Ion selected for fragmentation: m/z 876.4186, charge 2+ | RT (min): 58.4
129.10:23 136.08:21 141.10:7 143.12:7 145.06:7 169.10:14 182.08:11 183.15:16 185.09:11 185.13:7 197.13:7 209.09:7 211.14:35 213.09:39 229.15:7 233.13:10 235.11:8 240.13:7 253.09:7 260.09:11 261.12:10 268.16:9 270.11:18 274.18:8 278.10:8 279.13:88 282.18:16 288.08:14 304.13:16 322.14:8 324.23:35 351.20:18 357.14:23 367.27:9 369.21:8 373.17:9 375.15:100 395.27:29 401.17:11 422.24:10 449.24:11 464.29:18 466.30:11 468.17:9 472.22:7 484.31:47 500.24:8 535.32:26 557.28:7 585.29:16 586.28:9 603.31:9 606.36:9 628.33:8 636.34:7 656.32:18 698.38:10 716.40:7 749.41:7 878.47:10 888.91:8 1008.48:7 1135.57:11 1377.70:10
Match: DGDIVKGSYSLIEPDGS
Est. probability: 90%
Competing matches: nothing close
Molecular formula: C75H118N18O30
Calculated monoisotopic mass: 1750.8261 Da
Precursor mass error: -2.0 ppm
Source protein: Larval cuticle protein A2B (HERILL_LOCUS6310, A0A7R8YT67)
Species: Hermetia illucens
Neutral mass: 1750.823 Da
Fragment annotation: 375.15: y4; 357.14: y4-H2O; 136.08: imm(Y); 270.11: int(PDG); 288.08: b3; 401.17: b4; 260.09: a3; 1135.57: b11; 1377.70: b13; 373.17: a4; 278.10: y3; 500.24: b5; 628.33: b6; 145.06: a2

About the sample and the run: Species: Hermetia illucens. The sample: material: whole larvae; time: fifth-instar larvae, 24 h after challenge; treatment: untreated control; extract: 8 M urea lysate, ultrafiltration filtrate (peptides). Which protease was used? None; the peptides were measured undigested. Fragmentation by HCD; spectra measured on Q Exactive HF-X.